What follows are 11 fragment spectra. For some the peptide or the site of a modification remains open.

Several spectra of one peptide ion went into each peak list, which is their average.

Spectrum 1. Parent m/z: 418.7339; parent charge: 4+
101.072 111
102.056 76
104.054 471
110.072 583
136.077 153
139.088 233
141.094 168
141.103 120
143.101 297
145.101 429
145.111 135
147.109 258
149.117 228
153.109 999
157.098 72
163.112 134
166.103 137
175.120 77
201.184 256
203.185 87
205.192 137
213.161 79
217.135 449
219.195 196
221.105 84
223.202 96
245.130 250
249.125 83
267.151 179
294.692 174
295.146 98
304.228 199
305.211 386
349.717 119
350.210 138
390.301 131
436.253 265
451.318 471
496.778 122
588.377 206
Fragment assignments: [(451.318, "y1"), (588.377, "y2"), (294.692, "y2 2+"), (496.778, "y5 2+"), (436.253, "b1"), (350.210, "y3-NH3 2+"), (101.072, "imm. Q"), (102.056, "imm. E"), (104.054, "imm. M"), (110.072, "imm. H"), (305.211, "tag ion")]
Best candidate: [+304.2054]-MPFFEQHK[+304.2054], probability 0.99
Molecular formula: C64[13C]14H118N18[15N]2O18S | Monoisotopic mass: 1670.9064 Da | From protein: Protein/nucleic acid deglycase 1 (hchA, P31658) | Location: 117-124

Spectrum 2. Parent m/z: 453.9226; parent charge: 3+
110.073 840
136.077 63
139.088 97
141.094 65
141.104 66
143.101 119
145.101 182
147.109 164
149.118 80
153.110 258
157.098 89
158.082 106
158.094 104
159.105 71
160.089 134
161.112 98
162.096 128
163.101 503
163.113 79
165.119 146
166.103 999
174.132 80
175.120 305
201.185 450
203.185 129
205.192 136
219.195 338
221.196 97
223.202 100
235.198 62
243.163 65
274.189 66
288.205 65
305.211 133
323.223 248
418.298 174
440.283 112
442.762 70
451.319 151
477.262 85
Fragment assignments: [(175.120, "y1"), (418.298, "b1"), (158.094, "y1-NH3"), (110.073, "imm. H"), (305.211, "tag ion")]
Best candidate: [+304.2054]-LHTEDITAR, probability 0.90
Molecular formula: C51[13C]7H98N17[15N]O19 | Monoisotopic mass: 1358.7461 Da | From protein: DNA helicase IV (helD, P15038) | Location: 265-273

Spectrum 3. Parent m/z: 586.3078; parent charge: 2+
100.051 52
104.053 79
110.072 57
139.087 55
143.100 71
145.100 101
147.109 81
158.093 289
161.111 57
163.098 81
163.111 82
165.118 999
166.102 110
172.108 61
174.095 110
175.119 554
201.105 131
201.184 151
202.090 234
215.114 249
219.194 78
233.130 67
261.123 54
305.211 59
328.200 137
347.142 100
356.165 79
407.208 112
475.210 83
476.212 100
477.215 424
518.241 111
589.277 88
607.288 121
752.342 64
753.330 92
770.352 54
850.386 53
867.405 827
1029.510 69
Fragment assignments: [(175.119, "y1"), (407.208, "y3"), (607.288, "y5"), (770.352, "y6"), (158.093, "y1-NH3"), (518.241, "y4-H2O"), (589.277, "y5-H2O"), (752.342, "y6-H2O"), (753.330, "y6-NH3"), (104.053, "imm. M"), (305.211, "tag ion")]
Best candidate: [+304.2054]-PYAETMR, probability 0.99
Molecular formula: C44[13C]7H82N13[15N]O15S | Monoisotopic mass: 1170.6010 Da | From protein: ATP synthase gamma chain (atpG, P0ABA6) | Location: 44-50

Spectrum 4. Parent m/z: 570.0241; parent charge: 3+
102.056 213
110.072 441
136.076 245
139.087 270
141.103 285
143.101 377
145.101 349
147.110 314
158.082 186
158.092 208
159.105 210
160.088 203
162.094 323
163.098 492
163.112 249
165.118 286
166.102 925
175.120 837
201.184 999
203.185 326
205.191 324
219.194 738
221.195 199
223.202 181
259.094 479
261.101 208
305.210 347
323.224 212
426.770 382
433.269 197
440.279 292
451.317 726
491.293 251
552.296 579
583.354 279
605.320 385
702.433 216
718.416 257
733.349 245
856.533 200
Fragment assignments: [(175.120, "y1"), (856.533, "y8"), (426.770, "b2 2+"), (491.293, "b3 2+"), (583.354, "b5 2+"), (158.092, "y1-NH3"), (102.056, "imm. E"), (305.210, "tag ion")]
Best candidate: [+304.2054]-K[+304.2054]DELALALAR, probability 0.90
Molecular formula: C62[13C]14H134N20[15N]2O21 | Monoisotopic mass: 1707.0504 Da | From protein: DNA mismatch repair protein MutL (mutL, P23367) | Location: 65-74

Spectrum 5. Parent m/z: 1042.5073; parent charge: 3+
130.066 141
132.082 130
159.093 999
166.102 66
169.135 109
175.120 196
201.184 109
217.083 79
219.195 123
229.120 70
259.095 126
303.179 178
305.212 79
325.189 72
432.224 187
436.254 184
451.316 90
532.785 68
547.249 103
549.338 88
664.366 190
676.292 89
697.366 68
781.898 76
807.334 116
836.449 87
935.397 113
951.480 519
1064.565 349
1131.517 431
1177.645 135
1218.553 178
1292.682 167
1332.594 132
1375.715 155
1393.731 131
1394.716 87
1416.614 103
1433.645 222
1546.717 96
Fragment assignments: [(175.120, "y1"), (303.179, "y2"), (432.224, "y3"), (547.249, "y4"), (676.292, "y5"), (807.334, "y6"), (935.397, "y7"), (1131.517, "y9"), (1218.553, "y10"), (1332.594, "y11"), (1433.645, "y12"), (1546.717, "y13"), (436.254, "b1"), (549.338, "b2"), (664.366, "b3"), (836.449, "b5"), (951.480, "b6"), (1064.565, "b7"), (1177.645, "b8"), (1292.682, "b9"), (1393.731, "b10"), (1416.614, "y12-NH3"), (1375.715, "b10-H2O"), (217.083, "internal DT"), (229.120, "internal LD"), (325.189, "internal PVQ"), (159.093, "imm. W"), (305.212, "tag ion"), (1394.716, "b10 iso1")]
Best candidate: [+304.2054]-MLDTADLLDTWLTNSPVQMEDEQR, probability 0.99
Molecular formula: C126[13C]7H213N34[15N]O47S2 | Monoisotopic mass: 3124.5000 Da | From protein: Uncharacterized protein YebG (yebG, P0ACY9) | Location: 31-54

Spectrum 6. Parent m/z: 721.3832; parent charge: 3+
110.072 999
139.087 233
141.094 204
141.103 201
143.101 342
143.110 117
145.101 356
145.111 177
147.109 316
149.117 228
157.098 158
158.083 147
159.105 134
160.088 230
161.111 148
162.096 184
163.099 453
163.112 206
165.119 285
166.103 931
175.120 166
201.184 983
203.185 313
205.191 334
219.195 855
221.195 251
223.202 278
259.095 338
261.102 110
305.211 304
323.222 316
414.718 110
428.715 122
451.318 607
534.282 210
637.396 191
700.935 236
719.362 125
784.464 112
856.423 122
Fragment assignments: [(451.318, "y1"), (637.396, "y2"), (784.464, "y3"), (534.282, "b2"), (719.362, "b5"), (856.423, "b6"), (428.715, "b6 2+"), (110.072, "imm. H"), (305.211, "tag ion")]
Best candidate: [+304.2054]-NN[+0.9840]AGGHANHSLFWK[+304.2054], probability 0.50; else [+304.2054]-N[+0.9840]NAGGHANHSLFWK[+304.2054], probability 0.35
The peaks do not settle the modification site.
From protein: Superoxide dismutase [Mn] (sodA, P00448) | Location: 74-87

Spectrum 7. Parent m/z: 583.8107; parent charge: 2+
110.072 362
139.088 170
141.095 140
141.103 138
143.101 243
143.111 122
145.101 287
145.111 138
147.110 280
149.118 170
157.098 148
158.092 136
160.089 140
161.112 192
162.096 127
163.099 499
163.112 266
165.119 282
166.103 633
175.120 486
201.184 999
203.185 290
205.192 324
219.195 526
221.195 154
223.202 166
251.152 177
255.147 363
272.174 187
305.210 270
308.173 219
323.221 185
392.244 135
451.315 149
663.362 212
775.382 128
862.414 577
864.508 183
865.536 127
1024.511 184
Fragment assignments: [(175.120, "y1"), (272.174, "y2"), (775.382, "y7"), (392.244, "b1"), (663.362, "b4"), (158.092, "y1-NH3"), (255.147, "y2-NH3"), (305.210, "tag ion")]
Best candidate: [+304.2054]-SAAEMTPR, probability 0.99
Molecular formula: C41[13C]7H83N14[15N]O16S | Monoisotopic mass: 1165.6068 Da | From protein: Maltodextrin phosphorylase (malP, P00490) | Location: 26-33

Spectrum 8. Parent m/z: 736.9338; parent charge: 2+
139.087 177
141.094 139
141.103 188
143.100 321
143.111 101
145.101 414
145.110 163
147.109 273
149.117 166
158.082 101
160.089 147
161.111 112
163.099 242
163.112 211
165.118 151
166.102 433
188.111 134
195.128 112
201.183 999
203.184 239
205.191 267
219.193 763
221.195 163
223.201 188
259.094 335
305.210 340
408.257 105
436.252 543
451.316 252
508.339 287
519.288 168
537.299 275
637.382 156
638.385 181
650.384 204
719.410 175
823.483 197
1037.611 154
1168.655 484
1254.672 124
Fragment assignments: [(451.316, "y1"), (508.339, "y2"), (637.382, "y3"), (823.483, "y5"), (1037.611, "y7"), (436.252, "b1"), (537.299, "b2"), (650.384, "b3"), (519.288, "b2-H2O"), (719.410, "b4-H2O"), (408.257, "a1"), (305.210, "tag ion")]
Best candidate: [+304.2054]-MTISVEGK[+304.2054], probability 0.99
Molecular formula: C50[13C]14H113N15[15N]2O19S | Monoisotopic mass: 1471.8530 Da | From protein: Protein YdgA (ydgA, P77804) | Location: 242-249

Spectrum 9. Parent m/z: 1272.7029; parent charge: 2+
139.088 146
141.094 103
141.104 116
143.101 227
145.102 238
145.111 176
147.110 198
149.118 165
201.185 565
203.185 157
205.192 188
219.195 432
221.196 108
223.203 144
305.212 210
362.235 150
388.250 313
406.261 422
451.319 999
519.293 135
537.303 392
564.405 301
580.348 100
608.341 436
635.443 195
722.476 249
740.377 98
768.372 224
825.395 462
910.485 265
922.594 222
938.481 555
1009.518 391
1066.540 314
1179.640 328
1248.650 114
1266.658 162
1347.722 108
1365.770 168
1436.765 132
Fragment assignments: [(451.319, "y1"), (564.405, "y2"), (635.443, "y3"), (722.476, "y4"), (922.594, "y6"), (406.261, "b1"), (537.303, "b2"), (608.341, "b3"), (768.372, "b4"), (825.395, "b5"), (938.481, "b6"), (1009.518, "b7"), (1066.540, "b8"), (1266.658, "b10"), (1436.765, "b12"), (519.293, "b2-H2O"), (1248.650, "b10-H2O"), (1347.722, "b11-H2O"), (580.348, "a3"), (740.377, "a4"), (910.485, "a6"), (305.212, "tag ion")]
Best candidate: [+304.2054]-TMAC[+57.0215]GIAGLSVAADSLSAIK[+304.2054], probability 0.99
Molecular formula: C95[13C]14H190N28[15N]2O34S2 | Monoisotopic mass: 2543.3913 Da | From protein: Formate acetyltransferase 1 (pflB, P09373) | Location: 522-541

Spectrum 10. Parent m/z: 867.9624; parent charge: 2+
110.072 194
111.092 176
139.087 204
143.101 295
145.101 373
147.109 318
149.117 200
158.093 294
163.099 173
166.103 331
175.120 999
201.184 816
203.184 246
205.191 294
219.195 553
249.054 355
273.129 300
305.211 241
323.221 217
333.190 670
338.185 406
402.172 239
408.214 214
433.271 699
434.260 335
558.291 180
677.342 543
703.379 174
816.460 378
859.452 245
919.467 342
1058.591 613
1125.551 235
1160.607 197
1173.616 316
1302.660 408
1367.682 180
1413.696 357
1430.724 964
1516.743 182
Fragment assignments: [(175.120, "y1"), (333.190, "y3"), (703.379, "y6"), (816.460, "y7"), (1058.591, "y9"), (1173.616, "y10"), (1302.660, "y11"), (433.271, "b1"), (677.342, "b3"), (919.467, "b5"), (1160.607, "b7"), (158.093, "y1-NH3"), (558.291, "y5-NH3"), (859.452, "parent-NH3 2+"), (305.211, "tag ion")]
Best candidate: [+304.2054]-QEDLEIQLEGTR, probability 0.99
Molecular formula: C66[13C]7H123N20[15N]O27 | Monoisotopic mass: 1733.9102 Da | From protein: Small heat shock protein IbpB (ibpB, P0C058) | Location: 56-67

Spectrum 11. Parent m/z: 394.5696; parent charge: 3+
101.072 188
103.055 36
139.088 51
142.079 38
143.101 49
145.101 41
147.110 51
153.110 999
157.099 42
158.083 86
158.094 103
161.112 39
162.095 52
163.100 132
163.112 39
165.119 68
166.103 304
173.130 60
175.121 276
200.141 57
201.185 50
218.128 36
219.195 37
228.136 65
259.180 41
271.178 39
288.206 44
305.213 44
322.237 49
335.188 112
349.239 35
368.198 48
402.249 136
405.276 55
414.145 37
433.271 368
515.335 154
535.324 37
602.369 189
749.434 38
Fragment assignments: [(175.121, "y1"), (288.206, "y2"), (402.249, "y3"), (515.335, "y4"), (602.369, "y5"), (749.434, "y6"), (433.271, "b1"), (158.094, "y1-NH3"), (271.178, "y2-NH3"), (405.276, "a1"), (101.072, "imm. Q"), (305.213, "tag ion")]
Best candidate: [+304.2054]-QFSLNLR, probability 0.99
Molecular formula: C46[13C]7H88N15[15N]O14 | Monoisotopic mass: 1180.6871 Da | From protein: NADP-dependent 3-hydroxy acid dehydrogenase YdfG (ydfG, P39831) | Location: 156-162

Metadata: Organism of origin: Escherichia coli. Fragmentation by HCD.